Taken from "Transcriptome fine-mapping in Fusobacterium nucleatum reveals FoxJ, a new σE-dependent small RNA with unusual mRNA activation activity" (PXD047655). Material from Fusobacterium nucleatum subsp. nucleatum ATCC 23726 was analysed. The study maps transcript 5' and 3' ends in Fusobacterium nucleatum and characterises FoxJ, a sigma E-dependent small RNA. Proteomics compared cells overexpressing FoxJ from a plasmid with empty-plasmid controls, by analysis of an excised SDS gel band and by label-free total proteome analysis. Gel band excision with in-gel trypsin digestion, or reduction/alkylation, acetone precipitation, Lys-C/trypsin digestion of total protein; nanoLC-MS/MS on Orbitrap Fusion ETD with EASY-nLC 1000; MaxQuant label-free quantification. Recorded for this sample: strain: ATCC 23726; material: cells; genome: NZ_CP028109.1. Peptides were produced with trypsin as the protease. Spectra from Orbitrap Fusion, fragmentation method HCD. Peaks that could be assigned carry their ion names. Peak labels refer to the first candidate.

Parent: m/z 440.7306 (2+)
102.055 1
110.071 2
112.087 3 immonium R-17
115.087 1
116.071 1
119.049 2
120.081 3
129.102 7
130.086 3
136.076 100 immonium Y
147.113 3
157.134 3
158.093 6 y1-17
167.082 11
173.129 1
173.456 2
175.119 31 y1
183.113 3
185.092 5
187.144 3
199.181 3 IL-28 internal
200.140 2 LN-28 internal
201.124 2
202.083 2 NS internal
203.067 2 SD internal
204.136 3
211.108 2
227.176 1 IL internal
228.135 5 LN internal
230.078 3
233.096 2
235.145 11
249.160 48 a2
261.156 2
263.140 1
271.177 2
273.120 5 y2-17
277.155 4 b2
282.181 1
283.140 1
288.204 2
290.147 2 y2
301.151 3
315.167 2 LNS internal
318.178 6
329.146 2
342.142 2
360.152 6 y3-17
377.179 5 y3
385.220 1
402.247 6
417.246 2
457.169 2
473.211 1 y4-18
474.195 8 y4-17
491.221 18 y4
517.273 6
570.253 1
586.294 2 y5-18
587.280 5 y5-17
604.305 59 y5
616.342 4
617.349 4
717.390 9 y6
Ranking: {"YILNSDR": "99%"}
Theoretical neutral mass: 879.4450 Da | Share of listed intensity explained: 72% | Bond coverage: 6 of 6 | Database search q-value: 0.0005 | Neutral mass: 879.447 Da | Residues the ladder does not order: none